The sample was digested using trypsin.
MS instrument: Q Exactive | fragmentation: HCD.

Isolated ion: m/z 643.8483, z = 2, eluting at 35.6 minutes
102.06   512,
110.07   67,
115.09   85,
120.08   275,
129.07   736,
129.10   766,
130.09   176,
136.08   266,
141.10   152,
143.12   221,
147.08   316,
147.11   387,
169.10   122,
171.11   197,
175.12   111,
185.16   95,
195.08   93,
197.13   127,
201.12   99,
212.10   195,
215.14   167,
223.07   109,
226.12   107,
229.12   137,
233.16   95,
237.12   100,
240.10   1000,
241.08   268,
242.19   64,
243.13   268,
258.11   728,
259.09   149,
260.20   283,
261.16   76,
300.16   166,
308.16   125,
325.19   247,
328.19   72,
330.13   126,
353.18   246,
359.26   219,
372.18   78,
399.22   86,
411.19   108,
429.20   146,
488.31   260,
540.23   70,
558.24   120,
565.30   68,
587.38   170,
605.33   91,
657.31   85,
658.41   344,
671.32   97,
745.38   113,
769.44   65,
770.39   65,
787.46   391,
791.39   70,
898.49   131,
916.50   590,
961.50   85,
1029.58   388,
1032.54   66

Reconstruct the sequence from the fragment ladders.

Precursor: m/z 643.8483; charge: 2+; neutral mass: 1285.682 Da.

Starting from water plus a proton (19.018), the y series reads from the C-terminus:
y1 147.11: +128.09 = K
y2 260.20: +113.09 = L/I
y3 359.26: +99.06 = V
y4 488.31: +129.05 = E
y5 587.38: +99.07 = V
y6 658.41: +71.03 = A
y7 787.46: +129.05 = E
y8 916.50: +129.04 = E
y9 1029.58: +113.08 = L/I
Interval from the last y ion to the full peptide (MH+): 257.11 = a gap (could be A + W, or E + Q, in either order)

Combined: {257.11}LEEAVEVLK. These steps give only the mass of each gap. L stands for leucine or isoleucine, which have the same mass.

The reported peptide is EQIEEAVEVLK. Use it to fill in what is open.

EQ accounts for the 257.11 gap (calc. 257.101).
Peptide mass: 1285.677 Da (calculated).

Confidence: firm, 99%
Annotation: 102.06 a1; 129.10 y1-H2O; 130.09 y1-NH3; 143.12 int. AV-CO; 147.11 y1; 171.11 int. AV; 201.12 int. VE-CO; 215.14 int. IE-CO; 229.12 int. VE; 240.10 b2-H2O; 241.08 b2-NH3; 242.19 y2-H2O; 243.13 int. IE; 258.11 b2; 259.09 int. EE; 260.20 y2; 300.16 int. EAV; 328.19 int. VEV; 330.13 int. EEA; 353.18 b3-H2O; 359.26 y3; 372.18 int. IEE; 399.22 int. AVEV; 429.20 int. EEAV; 488.31 y4; 587.38 y5; 658.41 y6; 769.44 y7-H2O; 787.46 y7; 898.49 y8-H2O; 916.50 y8; 1029.58 y9